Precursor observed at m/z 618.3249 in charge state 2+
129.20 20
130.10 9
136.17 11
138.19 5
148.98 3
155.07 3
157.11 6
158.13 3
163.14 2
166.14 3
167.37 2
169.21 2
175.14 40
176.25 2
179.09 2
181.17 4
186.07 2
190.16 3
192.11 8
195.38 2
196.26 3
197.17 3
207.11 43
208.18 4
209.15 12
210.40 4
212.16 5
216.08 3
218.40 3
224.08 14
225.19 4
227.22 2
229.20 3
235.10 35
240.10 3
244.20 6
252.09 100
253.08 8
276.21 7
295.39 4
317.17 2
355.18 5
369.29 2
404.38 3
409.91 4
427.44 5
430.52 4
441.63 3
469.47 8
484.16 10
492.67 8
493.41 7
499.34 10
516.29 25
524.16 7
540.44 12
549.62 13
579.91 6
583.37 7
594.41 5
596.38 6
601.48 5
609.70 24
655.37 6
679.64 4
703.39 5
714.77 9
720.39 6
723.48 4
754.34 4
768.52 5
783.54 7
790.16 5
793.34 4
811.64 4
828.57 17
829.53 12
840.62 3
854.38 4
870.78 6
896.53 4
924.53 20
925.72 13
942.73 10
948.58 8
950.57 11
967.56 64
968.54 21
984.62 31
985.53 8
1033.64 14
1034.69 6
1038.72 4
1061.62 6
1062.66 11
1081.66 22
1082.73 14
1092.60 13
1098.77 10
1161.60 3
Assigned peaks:
  175.14 y1
  516.29 y4
  984.62 y8
  492.67 y8 2+
  1098.77 y9
  252.09 b2
  720.39 b6
  948.58 b8
  1061.62 b9
  157.11 y1-H2O
  499.34 y4-NH3
  655.37 y5-NH3
  967.56 y8-NH3
  1081.66 y9-NH3
  235.10 b2-NH3
  703.39 b6-NH3
  224.08 a2
  968.54 y8-NH3 isotope
  985.53 y8 isotope
  1082.73 y9-NH3 isotope
Sequence: HNPSQRPMLR
Estimated confidence: 99%
Modifications: none | Formula: C51H86N20O14S | Monoisotopic mass: 1234.6353 Da | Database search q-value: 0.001 | Protein match: Aurora kinase A (AURKA, O14965) | Neutral mass: 1234.635 Da | Order not fixed by the main ion series: P3-R6, P7-M8

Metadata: The sample is from Homo sapiens. The sample: strain: U2OS; material: whole cell extract; treatment: paclitaxel (mitotic arrest); dose: 1 µg/ml; time: 18 h; extract: anti-GFP affinity purification, on-bead digest. Enzymatic digestion was performed using trypsin. Instrument = Orbitrap Fusion. Expect fragment mass errors of up to 0.5 m/z.